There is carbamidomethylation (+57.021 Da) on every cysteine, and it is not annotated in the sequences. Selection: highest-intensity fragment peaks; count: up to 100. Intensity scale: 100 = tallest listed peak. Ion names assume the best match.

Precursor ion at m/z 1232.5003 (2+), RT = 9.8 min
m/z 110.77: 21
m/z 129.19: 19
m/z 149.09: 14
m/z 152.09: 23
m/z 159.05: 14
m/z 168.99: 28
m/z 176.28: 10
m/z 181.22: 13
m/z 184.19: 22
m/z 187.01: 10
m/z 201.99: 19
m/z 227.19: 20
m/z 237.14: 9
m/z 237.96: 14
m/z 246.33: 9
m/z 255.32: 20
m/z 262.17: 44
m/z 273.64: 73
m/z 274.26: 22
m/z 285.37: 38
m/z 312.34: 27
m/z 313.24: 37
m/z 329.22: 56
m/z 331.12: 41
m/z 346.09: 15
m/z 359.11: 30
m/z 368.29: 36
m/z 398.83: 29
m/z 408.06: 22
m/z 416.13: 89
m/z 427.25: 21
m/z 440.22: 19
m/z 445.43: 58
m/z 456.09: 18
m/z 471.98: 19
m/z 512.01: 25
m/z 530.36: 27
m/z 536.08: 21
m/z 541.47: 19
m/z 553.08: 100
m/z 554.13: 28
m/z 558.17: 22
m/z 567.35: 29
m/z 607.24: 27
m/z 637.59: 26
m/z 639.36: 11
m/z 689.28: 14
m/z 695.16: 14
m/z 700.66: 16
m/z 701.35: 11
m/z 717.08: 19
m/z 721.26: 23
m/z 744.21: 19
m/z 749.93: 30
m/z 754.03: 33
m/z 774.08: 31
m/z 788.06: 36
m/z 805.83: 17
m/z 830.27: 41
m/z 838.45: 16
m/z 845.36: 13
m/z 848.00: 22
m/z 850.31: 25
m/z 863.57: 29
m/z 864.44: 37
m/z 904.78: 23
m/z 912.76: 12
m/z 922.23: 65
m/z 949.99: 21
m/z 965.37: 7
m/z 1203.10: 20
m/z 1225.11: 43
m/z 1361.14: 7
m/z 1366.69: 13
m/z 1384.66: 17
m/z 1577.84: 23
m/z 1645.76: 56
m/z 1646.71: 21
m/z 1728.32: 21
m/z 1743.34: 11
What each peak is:
- y3, 329.22
- y4, 416.13
- y5, 553.08
- y7, 863.57
- y13++, 749.93
- y14, 1645.76
- b2, 201.99
- b5, 445.43
- b6, 558.17
- y7-H2O, 845.36
- b2-H2O, 184.19
- b5-H2O, 427.25
- a6, 530.36
- b3-H2O or y2-NH3, 255.32
- y5 iso1, 554.13
- y14 iso1, 1646.71
Top hit: NSADGLNM(+15.99)FDGTDSCYFHSGPR
Reliability: 99%
PTMs: oxidation on M8 | Elemental formula: C102H146N30O38S2 | Calculated mass: 2462.9856 Da | Explained intensity: 29% | Order taken from the database: N1-S2, A3-G5, N7-M8, D10-C15, Y16-F17, G20-R22

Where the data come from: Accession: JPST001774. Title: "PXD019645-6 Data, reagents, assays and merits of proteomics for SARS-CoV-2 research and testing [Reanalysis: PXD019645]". Protein digestion was performed with trypsin. The peptides were measured on Orbitrap Fusion Lumos. The fragment scans are low resolution (about ±0.5 m/z).